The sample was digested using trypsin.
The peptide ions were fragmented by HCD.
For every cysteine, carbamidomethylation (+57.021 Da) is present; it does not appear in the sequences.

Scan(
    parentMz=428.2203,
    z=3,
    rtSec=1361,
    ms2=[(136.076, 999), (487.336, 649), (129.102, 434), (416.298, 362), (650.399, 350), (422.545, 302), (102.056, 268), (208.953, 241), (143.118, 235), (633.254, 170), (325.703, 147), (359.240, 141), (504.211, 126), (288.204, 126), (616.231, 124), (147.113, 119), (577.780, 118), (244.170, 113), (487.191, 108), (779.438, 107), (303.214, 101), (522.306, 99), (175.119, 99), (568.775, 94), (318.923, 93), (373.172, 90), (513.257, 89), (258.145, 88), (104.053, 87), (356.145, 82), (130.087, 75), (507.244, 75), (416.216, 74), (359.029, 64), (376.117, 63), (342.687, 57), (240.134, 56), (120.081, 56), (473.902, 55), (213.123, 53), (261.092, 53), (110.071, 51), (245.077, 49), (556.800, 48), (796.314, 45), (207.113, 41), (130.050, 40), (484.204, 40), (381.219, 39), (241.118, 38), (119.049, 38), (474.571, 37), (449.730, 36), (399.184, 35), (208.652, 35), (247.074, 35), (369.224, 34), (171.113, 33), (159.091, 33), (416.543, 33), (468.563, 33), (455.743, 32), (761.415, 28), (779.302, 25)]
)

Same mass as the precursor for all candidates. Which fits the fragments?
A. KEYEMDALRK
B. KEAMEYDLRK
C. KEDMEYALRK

Choice C, KEDMEYALRK.

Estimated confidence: 99%
Matched peaks: 102.056 (Imm-E), 104.053 (Imm-M), 129.102 (y1-H2O), 130.087 (y1-NH3), 136.076 (Imm-Y), 147.113 (y1), 208.652 (y3^2+), 240.134 (b2-H2O), 241.118 (b2-NH3), 244.170 (y4^2+), 245.077 (int(ED)), 247.074 (int(DM)), 258.145 (b2), 261.092 (int(ME)), 303.214 (y2), 325.703 (y5^2+), 356.145 (b3-NH3), 373.172 (b3), 376.117 (int(EDM)), 381.219 (y6-H2O^2+), 416.298 (y3), 422.545 (precursor-NH3^3+), 455.743 (y7^2+), 487.191 (b4-NH3), 487.336 (y4), 504.211 (b4), 513.257 (y8^2+), 568.775 (b9^2+), 577.780 (y9^2+), 616.231 (b5-NH3), 633.254 (b5), 650.399 (y5), 779.438 (y6), 796.314 (b6)